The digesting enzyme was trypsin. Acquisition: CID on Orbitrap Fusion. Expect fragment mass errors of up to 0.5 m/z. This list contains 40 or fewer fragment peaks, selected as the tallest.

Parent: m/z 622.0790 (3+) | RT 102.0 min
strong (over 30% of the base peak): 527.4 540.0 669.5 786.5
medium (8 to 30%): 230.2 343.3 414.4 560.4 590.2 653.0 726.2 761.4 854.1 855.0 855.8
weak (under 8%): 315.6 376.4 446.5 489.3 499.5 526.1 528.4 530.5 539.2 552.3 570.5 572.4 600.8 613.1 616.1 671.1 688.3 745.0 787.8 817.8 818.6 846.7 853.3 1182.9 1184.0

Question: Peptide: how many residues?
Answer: The peptide has 11 residues.

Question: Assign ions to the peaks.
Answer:
376.4 → y(1)
489.3 → y(2)
560.4 → y(3)
786.5 → y(5)
572.4 → y(6)++
669.5 → y(8)++
726.2 → y(9)++
761.4 → y(10)++
343.3 → b(1)
414.4 → b(2)
527.4 → b(3)
540.0 → b(6)++
653.0 → b(8)++
745.0 → b(10)++
499.5 → a(3)
616.1 → precursor-H2O+++
528.4 → b(3) iso1

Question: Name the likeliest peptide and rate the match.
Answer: (tmt)-LALPPK(tmt)PEALK(tmt) (confidence 99%)

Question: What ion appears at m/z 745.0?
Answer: That peak, m/z 745.0, is b(10)++: the first 10 residues (LALPPKPEAL), charge 2+.

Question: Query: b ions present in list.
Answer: b1, b2, b3, b6, b8 and b10.

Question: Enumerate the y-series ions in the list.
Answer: y1, y2, y3, y5, y6, y8, y9 and y10.